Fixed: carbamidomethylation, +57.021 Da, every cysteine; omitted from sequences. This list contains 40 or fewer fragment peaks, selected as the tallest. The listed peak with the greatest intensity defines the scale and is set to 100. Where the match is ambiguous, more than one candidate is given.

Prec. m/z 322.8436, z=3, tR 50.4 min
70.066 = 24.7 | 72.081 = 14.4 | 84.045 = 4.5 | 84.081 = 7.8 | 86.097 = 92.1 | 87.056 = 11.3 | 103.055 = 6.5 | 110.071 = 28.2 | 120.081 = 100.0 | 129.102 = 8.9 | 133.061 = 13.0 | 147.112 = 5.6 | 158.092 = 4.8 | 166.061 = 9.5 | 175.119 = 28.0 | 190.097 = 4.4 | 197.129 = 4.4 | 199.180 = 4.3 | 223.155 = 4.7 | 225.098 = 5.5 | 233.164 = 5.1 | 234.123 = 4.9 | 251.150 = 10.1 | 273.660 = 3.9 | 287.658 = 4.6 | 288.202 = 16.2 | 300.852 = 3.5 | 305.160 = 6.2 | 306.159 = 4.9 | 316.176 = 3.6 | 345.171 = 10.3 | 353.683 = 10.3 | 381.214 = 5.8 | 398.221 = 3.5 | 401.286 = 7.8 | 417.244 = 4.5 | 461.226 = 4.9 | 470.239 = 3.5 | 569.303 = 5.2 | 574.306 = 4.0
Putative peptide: FIHVSHLN, toss-up
Identified fragments:
70.066 = 24.7 n/a | 72.081 = 14.4 imm(V) | 84.045 = 4.5 n/a | 84.081 = 7.8 n/a | 86.097 = 92.1 imm(L/I) | 87.056 = 11.3 imm(N) | 103.055 = 6.5 n/a | 110.071 = 28.2 imm(H) | 120.081 = 100.0 imm(F) | 129.102 = 8.9 n/a | 133.061 = 13.0 y_1 | 147.112 = 5.6 n/a | 158.092 = 4.8 n/a | 166.061 = 9.5 n/a | 175.119 = 28.0 n/a | 190.097 = 4.4 n/a | 197.129 = 4.4 n/a | 199.180 = 4.3 n/a | 223.155 = 4.7 internal IH-CO | 225.098 = 5.5 internal SH | 233.164 = 5.1 a_2 | 234.123 = 4.9 n/a | 251.150 = 10.1 internal IH | 273.660 = 3.9 n/a | 287.658 = 4.6 n/a | 288.202 = 16.2 n/a | 300.852 = 3.5 n/a | 305.160 = 6.2 n/a | 306.159 = 4.9 n/a | 316.176 = 3.6 n/a | 345.171 = 10.3 y_6-NH3²⁺ | 353.683 = 10.3 y_6²⁺ | 381.214 = 5.8 n/a | 398.221 = 3.5 b_3 | 401.286 = 7.8 n/a | 417.244 = 4.5 n/a | 461.226 = 4.9 internal HVSH | 470.239 = 3.5 y_4 | 569.303 = 5.2 y_5 | 574.306 = 4.0 n/a

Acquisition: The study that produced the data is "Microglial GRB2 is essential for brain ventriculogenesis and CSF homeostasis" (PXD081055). The sample is from Mus musculus. The sample: material: whole brain; genotype: wild type (Grb2 fl/fl control). Digestion enzyme: trypsin. Instrument = Q Exactive Plus; fragmentation = HCD.